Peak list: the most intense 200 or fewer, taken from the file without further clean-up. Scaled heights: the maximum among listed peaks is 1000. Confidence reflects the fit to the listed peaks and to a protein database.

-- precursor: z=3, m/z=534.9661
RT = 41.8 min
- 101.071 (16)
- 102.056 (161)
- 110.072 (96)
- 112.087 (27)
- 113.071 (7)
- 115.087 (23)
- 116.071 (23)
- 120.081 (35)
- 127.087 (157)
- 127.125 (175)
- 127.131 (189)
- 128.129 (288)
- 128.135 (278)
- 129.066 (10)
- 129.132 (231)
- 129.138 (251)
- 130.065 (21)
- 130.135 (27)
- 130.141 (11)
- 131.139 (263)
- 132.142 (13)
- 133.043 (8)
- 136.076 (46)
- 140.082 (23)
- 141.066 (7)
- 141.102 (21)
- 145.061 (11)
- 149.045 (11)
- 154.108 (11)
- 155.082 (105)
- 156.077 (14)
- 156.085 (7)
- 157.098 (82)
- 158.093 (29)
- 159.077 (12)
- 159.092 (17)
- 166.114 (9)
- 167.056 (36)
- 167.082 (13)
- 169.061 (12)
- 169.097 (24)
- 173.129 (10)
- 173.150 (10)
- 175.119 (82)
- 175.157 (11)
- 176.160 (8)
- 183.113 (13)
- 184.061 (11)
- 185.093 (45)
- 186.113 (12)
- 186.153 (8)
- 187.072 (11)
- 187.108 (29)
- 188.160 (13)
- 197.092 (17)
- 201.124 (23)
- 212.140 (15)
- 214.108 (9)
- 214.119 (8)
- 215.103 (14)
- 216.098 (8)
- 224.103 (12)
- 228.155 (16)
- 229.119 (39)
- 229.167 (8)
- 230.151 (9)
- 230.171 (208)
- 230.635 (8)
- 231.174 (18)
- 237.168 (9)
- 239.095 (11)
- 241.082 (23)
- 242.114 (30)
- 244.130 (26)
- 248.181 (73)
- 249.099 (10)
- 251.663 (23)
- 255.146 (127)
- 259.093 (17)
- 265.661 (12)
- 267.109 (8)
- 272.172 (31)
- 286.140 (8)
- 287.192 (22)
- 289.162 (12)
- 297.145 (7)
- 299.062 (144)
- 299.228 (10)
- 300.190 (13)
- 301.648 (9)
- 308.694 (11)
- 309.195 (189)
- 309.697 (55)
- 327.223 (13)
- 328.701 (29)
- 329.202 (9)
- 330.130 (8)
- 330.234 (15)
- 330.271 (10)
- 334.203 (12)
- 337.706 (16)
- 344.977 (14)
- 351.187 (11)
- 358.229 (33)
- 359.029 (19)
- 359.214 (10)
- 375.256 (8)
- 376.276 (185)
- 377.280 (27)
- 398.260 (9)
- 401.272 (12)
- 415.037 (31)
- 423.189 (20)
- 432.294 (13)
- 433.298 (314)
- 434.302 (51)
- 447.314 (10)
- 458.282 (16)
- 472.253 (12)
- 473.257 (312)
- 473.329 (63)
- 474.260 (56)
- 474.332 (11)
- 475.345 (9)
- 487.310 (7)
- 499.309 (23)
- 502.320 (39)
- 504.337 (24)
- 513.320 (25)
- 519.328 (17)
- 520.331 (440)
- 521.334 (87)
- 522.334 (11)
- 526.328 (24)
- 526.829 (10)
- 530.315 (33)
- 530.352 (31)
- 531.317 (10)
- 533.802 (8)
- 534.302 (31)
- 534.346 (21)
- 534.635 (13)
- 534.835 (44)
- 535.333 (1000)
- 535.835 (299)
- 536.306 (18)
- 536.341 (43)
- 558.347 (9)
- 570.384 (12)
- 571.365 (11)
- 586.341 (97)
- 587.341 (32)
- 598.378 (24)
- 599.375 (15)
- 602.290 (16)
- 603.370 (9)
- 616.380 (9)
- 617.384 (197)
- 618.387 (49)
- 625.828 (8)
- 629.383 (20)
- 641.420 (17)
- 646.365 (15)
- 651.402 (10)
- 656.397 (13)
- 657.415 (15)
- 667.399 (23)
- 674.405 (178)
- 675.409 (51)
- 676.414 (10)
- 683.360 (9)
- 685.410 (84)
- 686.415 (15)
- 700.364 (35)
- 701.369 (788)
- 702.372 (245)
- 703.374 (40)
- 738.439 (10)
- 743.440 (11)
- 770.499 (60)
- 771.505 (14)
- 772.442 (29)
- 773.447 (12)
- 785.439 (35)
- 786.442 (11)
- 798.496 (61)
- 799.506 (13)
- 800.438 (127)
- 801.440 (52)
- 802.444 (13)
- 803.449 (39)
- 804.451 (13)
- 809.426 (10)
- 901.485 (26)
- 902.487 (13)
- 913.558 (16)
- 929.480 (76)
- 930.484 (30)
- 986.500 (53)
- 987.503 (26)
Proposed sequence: [TMT6plex]-GADIDVEGPSGK[TMT6plex], 0.99
Modifications: a TMT 6/10/11-plex tag on the N-terminus and a TMT 6/10/11-plex tag on K12 | Molecular formula: C63[13C]8H117N15[15N]2O24 | Calculated mass: 1601.8666 Da | Mass error: +6.1 ppm | Share of listed intensity explained: 64% | Backbone bonds with an ion: 11 of 11 | From protein: AHNAK nucleoprotein (AHNAK, A0A669F3B5) | Organism: Oreochromis niloticus | Neutral mass: 1601.876 Da
Fragment annotation:
- 102.056: E immonium
- 127.087: internal GP-CO
- 127.125: reporter ion
- 127.131: reporter ion
- 128.129: reporter ion
- 128.135: reporter ion
- 129.132: reporter ion
- 129.138: reporter ion
- 130.135: reporter ion
- 130.141: reporter ion
- 131.139: reporter ion
- 132.142: reporter ion isotope
- 145.061: internal SG
- 155.082: internal GP
- 156.085: internal GP isotope
- 157.098: internal PS-CO
- 159.077: internal AD-CO
- 167.082: internal PS-H2O
- 185.093: internal PS
- 187.072: internal AD
- 187.108: internal DV-CO
- 201.124: internal DI-CO
- 215.103: internal DV
- 224.103: internal GPS-H2O
- 229.119: internal DI
- 230.171: cleaved tag
- 231.174: cleaved tag isotope
- 242.114: internal GPS
- 251.663: y3-H2O++
- 286.140: internal VEG
- 287.192: b1
- 300.190: y4-H2O++
- 309.195: y4++
- 309.697: y4++ isotope
- 328.701: y5-H2O++
- 329.202: y5-H2O++ isotope
- 330.234: a2
- 337.706: y5++
- 358.229: b2
- 376.276: y1
- 377.280: y1 isotope
- 433.298: y2
- 434.302: y2 isotope
- 473.257: b3
- 474.260: b3 isotope
- 502.320: y3-H2O
- 520.331: y3
- 521.334: y3 isotope
- 522.334: y3 2nd isotope
- 558.347: a4
- 586.341: b4
- 587.341: b4 isotope
- 599.375: y4-H2O
- 617.384: y4
- 618.387: y4 isotope
- 656.397: y5-H2O
- 674.405: y5
- 675.409: y5 isotope
- 676.414: y5 2nd isotope
- 683.360: b5-H2O
- 701.369: b5
- 702.372: b5 isotope
- 703.374: b5 2nd isotope
- 772.442: a6
- 773.447: a6 isotope
- 785.439: y6-H2O
- 786.442: y6-H2O isotope
- 800.438: b6
- 801.440: b6 isotope
- 802.444: b6 2nd isotope
- 803.449: y6
- 804.451: y6 isotope
- 901.485: a7
- 902.487: a7 isotope
- 929.480: b7
- 930.484: b7 isotope
- 986.500: b8
- 987.503: b8 isotope

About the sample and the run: The origin of the sample is Oreochromis niloticus niloticus. Conditions of this sample: fraction: 5. The enzyme used for digestion was trypsin. Run on Q Exactive, fragmented with HCD.